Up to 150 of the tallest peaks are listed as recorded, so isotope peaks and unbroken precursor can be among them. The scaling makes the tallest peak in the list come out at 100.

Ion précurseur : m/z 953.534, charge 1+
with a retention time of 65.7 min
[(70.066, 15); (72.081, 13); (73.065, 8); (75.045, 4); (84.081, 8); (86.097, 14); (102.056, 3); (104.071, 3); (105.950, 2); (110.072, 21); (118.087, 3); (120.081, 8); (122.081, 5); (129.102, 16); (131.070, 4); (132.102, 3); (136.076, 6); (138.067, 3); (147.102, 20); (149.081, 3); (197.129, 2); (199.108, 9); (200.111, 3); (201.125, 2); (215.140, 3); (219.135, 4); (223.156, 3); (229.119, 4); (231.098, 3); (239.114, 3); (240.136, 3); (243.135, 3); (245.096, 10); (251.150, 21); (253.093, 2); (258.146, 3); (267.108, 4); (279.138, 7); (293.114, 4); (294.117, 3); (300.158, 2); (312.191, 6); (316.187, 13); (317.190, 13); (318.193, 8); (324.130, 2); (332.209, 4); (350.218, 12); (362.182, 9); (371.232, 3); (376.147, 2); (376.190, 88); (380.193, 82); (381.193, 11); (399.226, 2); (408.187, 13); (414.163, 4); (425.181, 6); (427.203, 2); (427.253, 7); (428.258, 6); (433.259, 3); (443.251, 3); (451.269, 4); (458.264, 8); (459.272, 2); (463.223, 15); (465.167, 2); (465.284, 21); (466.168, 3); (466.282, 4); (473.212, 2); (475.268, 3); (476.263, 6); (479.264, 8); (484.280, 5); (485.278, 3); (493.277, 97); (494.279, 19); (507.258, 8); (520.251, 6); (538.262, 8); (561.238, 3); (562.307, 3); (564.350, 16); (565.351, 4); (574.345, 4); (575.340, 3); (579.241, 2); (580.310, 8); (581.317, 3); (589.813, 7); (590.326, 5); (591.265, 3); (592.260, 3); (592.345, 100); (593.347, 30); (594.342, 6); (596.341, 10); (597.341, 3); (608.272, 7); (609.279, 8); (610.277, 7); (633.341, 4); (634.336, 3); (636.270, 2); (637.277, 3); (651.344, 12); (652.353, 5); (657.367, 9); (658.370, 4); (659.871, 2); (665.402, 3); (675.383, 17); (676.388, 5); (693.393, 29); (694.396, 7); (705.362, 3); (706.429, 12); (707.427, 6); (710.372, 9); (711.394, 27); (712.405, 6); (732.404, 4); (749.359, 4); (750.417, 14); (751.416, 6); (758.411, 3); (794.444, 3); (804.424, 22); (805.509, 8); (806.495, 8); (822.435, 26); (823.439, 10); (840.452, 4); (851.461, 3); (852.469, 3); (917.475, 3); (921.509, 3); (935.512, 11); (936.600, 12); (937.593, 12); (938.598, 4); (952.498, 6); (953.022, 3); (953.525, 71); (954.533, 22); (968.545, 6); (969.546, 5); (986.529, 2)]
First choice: LEHLVTEL
Match confidence: 0.85
Alternative assignments: HELISLEI, 0.15
More than one peptide fits the precursor and some of the fragments.
Modified residues: none
Formula: C43H72N10O14
Intensity explained: 51%
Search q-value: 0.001
Stretches of unproven order: none
Fragment matches, taking the likeliest candidate: 132.102 [y(1)], 574.345 [y(5)], 840.452 [y(7)], 243.135 [b(2)], 380.193 [b(3)], 493.277 [b(4)], 592.345 [b(5)], 693.393 [b(6)], 822.435 [b(7)], 443.251 [y(4)-H2O], 475.268 [b(4)-H2O], 675.383 [b(6)-H2O], 804.424 [b(7)-H2O], 215.140 [a(2)], 465.284 [a(4)], 564.350 [a(5)], 665.402 [a(6)], 794.444 [a(7)], 935.512 [prec-H2O], 953.525 [prec], 201.125 [int. VT], 223.156 [int. HL-CO], 231.098 [int. TE], 239.114 [int. EH-CO], 251.150 [int. HL], 267.108 [int. EH], 350.218 [int. HLV], 451.269 [int. HLVT], 479.264 [int. EHLV], 72.081 [imm V], 86.097 [imm L/I], 102.056 [imm E], 110.072 [imm H], 381.193 [b(3) iso1], 494.279 [b(4) iso1], 565.351 [a(5) iso1], 593.347 [b(5) iso1], 676.388 [b(6)-H2O iso1], 694.396 [b(6) iso1], 823.439 [b(7) iso1], 954.533 [prec iso1]

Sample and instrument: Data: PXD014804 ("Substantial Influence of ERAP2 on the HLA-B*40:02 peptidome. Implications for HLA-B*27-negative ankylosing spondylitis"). The sample material stems from Homo sapiens. Conditions of this sample: strain: HMy2.C1R transfected with HLA-B*40:02; material: B lymphoblastoid cells; extract: HLA class I-bound peptides (W6/32 immunoaffinity, acid elution). Enzyme field: none; sample not digested. MS2 spectra: HCD, acquired on Q Exactive.